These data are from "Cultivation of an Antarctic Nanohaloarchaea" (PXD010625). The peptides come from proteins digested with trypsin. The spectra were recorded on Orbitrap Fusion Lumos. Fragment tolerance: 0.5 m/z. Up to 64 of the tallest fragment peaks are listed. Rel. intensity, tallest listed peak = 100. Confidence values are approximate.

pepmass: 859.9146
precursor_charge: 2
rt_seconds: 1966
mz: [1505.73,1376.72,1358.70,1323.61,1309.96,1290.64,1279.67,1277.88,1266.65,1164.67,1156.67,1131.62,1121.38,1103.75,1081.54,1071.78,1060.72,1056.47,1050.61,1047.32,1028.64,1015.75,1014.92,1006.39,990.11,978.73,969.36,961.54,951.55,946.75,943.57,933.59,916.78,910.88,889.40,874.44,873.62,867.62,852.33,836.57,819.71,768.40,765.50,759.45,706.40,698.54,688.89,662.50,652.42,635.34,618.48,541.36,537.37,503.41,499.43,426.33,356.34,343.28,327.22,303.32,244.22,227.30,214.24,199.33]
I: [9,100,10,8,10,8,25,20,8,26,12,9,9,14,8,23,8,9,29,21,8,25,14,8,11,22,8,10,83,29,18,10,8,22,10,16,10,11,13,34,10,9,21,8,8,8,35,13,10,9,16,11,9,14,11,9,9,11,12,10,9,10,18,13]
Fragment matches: y13 = 1376.72, y9 = 951.55, y13^2 = 688.89, y8 = 836.57, y10 = 1050.61, y11 = 1164.67, y12 = 1279.67, y7 = 765.50, b2 = 214.24, y6 = 618.48, y5 = 503.41, b3 = 343.28, y3 = 303.32, y13-18 = 1358.70, y9-18 = 933.59, b6-17 = 652.42, b7 = 768.40, y14 = 1505.73, b5-18 = 537.37
Ranked matches:
* VNEPDNVDAFDSIGVK, 99%
Mass error: -0.7 ppm; Bond coverage: 11 of 15